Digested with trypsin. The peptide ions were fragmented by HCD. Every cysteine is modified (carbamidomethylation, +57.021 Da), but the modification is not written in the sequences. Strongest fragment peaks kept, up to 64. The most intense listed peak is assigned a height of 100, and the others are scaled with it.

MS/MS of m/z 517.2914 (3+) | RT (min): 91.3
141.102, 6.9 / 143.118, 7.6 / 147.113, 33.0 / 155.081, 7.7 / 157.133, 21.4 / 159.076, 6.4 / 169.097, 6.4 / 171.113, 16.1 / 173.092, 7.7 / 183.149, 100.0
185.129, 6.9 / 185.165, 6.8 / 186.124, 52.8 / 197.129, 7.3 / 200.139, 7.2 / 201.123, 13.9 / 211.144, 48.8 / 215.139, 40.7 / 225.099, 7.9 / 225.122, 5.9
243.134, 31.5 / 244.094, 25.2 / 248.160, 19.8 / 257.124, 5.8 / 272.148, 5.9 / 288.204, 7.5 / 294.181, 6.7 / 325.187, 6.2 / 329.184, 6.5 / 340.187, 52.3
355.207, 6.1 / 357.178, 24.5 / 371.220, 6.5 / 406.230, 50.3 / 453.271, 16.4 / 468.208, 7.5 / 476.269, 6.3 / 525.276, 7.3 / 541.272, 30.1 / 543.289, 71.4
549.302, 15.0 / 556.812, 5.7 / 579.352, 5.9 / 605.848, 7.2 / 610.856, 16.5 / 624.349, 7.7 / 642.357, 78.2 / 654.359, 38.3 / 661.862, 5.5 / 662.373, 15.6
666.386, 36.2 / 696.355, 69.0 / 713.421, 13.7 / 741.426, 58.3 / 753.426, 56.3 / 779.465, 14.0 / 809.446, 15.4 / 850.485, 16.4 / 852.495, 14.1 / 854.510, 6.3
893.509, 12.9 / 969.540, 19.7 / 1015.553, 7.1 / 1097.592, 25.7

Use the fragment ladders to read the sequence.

From precursor m/z 517.2914 and charge 3+, the neutral mass comes to 1548.852 Da.

y series, read from the C-terminus, beginning at water plus a proton (19.018):
y1 147.113: +128.095 = K
y2 248.160: +101.047 = T
y4 406.230: +158.070 = tentatively A + S, or G + T, order unknown
y5 543.289: +137.059 = H
y6 642.357: +99.068 = V
y7 741.426: +99.069 = V
y8 854.510: +113.084 = L/I
y9 969.540: +115.030 = D
y? 1097.592: +128.052 = tentatively Q, or A + G, order unknown
The gap from the last y ion to the whole peptide (MH+) is 452.27, which corresponds to a gap, not read here

b-ion ladder, read starting at the N-terminus, from a single proton (1.007):
b2 211.144: +210.137 = tentatively L/I + P, order unknown
b3 340.187: +129.043 = E
b4 453.271: +113.084 = L/I
b? 696.355: +243.084 = tentatively D + Q, or E + N, or G + W, order unknown
b? 809.446: +113.091 = L/I

So far the sequence reads (210.137 Da)EL(128.052 Da)DLVVH(158.070 Da)TK, with masses in place of the unread parts. L is written for L/I.

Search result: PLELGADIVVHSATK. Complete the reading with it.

Gap 210.137 -> PL (210.137)
Gap 128.052 -> GA (128.059)
Gap 158.070 -> SA (158.069)
The whole peptide comes to 1548.851 Da, against 1548.852 measured.

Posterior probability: 99%
Fragment assignments:
143.12,LG-CO internal
147.11,y1
155.08,AT-H2O internal
159.08,SA internal
171.11,LG internal
173.09,AT internal
183.15,a2
211.14,b2
215.14,LE-CO internal
225.10,HS internal
225.12,LE-H2O internal
243.13,LE internal
244.09,GAD internal
248.16,y2
272.15,y5++
340.19,b3
357.18,LGAD internal
371.22,y7++
406.23,y4
453.27,b4
476.27,y9-H2O++
525.28,y5-H2O
543.29,y5
549.30,y11++
605.85,y12++
624.35,y6-H2O
642.36,y6
696.36,b7
741.43,y7
809.45,b8
854.51,y8
969.54,y9
1097.59,y11